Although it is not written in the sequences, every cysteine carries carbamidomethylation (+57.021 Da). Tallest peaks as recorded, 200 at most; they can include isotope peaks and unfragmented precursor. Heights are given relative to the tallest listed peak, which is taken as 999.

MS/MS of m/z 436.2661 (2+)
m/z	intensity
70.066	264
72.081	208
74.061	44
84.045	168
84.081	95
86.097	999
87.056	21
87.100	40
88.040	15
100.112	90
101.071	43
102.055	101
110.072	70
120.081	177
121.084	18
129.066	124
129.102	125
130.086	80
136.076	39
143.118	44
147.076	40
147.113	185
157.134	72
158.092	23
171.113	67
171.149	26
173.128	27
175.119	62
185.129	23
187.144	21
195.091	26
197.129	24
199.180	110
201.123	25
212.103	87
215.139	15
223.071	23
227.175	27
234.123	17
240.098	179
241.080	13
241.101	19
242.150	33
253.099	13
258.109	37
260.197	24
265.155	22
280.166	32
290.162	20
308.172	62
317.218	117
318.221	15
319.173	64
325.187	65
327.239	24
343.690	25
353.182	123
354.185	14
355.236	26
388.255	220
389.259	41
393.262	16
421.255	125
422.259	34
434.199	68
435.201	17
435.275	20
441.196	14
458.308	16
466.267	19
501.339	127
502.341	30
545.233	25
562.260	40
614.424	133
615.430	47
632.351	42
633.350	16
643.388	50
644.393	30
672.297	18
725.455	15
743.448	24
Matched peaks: y1 147.11, y2 260.20, y3 317.22, y4 388.26, y5 501.34, y6 614.42, b2 258.11, y1-H2O 129.10, y1-NH3 130.09, y7-NH3 725.46, b2-H2O 240.10, b2-NH3 241.08, b3-H2O 353.18, b4-H2O 466.27, a1 102.06, internal AG 129.07, internal GI-CO 143.12, internal LA-CO 157.13, internal GI 171.11, internal LA 185.13, internal LL-CO 199.18, internal LL 227.18, internal QL 242.15, internal QLL 355.24, imm(E-H2O) 84.05, imm(K-NH3) 84.08, imm(L/I) 86.10, imm(Q) 101.07, imm(L/I) M+1 87.10, b2-H2O M+1 241.10, y3 M+1 318.22, b3-H2O M+1 354.19, y4 M+1 389.26, y5 M+1 502.34, y6 M+1 615.43
Candidates:
1. EQLLAGIK [0.99]
PTMs: none
Elemental formula: C39H70N10O12
Precursor mass error: +0.2 ppm
Share of listed intensity explained: 61%
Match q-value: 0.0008
From protein: Enkurin superfamily protein (GL50803_0016996, A0A644FAR5)
Protein positions: 297-304
Species: Giardia intestinalis

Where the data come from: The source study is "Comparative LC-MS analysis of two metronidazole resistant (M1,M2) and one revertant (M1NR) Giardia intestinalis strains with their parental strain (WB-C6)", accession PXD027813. The sample under study is from Giardia lamblia ATCC 50803. Sample conditions: material: trophozoite cells; medium: TYI-S-33; strain: WB-C6; genotype: parental, metronidazole sensitive. Cleaved with trypsin. The mass spectrometer used was Q Exactive Plus, with HCD as the fragmentation method.